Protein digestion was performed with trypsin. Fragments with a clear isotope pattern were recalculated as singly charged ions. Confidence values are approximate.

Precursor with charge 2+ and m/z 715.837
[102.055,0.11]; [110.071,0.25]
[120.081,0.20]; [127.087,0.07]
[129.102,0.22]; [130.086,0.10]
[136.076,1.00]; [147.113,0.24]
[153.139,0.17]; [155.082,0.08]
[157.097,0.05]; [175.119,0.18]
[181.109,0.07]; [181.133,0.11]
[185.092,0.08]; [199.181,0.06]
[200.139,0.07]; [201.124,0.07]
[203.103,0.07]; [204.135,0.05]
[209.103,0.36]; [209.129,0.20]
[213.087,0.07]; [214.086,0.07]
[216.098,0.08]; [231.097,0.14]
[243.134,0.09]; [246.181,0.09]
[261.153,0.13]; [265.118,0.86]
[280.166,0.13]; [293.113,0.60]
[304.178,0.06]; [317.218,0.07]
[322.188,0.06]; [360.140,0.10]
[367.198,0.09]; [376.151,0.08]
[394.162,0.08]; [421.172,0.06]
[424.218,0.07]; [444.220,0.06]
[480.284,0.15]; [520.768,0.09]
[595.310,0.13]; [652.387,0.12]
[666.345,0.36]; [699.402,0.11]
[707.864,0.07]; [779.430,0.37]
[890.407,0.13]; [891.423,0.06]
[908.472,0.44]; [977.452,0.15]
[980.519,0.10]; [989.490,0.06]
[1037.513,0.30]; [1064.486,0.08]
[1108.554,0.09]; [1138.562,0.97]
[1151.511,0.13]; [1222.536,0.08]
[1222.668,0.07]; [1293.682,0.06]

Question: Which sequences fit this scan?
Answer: YETEEIADYAVK, 99%

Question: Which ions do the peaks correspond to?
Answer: 147.113 y(1) | 246.181 y(2) | 317.218 y(3) | 480.284 y(4) | 595.310 y(5) | 666.345 y(6) | 779.430 y(7) | 908.472 y(8) | 1037.513 y(9) | 1138.562 y(10) | 293.113 b(2) | 394.162 b(3) | 129.102 y(1)-H2O | 130.086 y(1)-NH3 | 376.151 b(3)-H2O | 265.118 a(2) | 203.103 internal ET-CO | 213.087 internal ET-H2O | 231.097 internal ET | 243.134 internal EI | 360.140 internal ETE | 421.172 internal ADYA | 102.055 immonium E | 136.076 immonium Y